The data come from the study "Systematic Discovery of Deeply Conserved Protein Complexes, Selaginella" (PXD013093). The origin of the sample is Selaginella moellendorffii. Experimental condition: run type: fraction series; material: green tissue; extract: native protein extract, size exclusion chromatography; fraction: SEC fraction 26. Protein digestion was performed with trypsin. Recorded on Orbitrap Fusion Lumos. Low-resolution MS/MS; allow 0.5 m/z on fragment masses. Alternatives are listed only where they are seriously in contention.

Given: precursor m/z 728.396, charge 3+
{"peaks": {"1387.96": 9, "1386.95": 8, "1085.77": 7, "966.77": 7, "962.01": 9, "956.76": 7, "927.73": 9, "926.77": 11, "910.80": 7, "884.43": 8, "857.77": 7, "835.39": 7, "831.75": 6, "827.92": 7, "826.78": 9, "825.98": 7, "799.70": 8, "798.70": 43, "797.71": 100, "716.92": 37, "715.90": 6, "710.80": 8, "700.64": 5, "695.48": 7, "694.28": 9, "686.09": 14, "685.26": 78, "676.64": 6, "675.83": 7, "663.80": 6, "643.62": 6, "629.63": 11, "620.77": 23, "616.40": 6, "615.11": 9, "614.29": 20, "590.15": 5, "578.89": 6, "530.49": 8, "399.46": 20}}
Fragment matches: {"y4": 530.49, "y5 +L": 643.62, "y6 +G": 700.64, "y7 +P": 797.71, "y8 +E": 926.77, "y11++ +EAT": 614.29, "y15++": 835.39, "b6": 616.40, "b8 +QI": 857.77, "b9 +V": 956.76, "b10 +E": 1085.77, "b12++ +AT": 629.63, "b13 +E": 1386.95, "b13++": 694.28, "b17++": 884.43, "y18-H2O++": 962.01, "b12-H2O++": 620.77, "b13-H2O++": 685.26, "y3-H2O or y7++": 399.46, "y7 isotope": 798.70}
Matches:
1) GWSLATQIVEATEPGLILER [0.99]
Monoisotopic mass: 2182.1634 Da; Explained intensity: 69%; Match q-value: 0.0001; Measured neutral mass: 2182.166 Da; Order not shown by the fragments: G1-A5, Q7-I8, A11-T12, L18-R20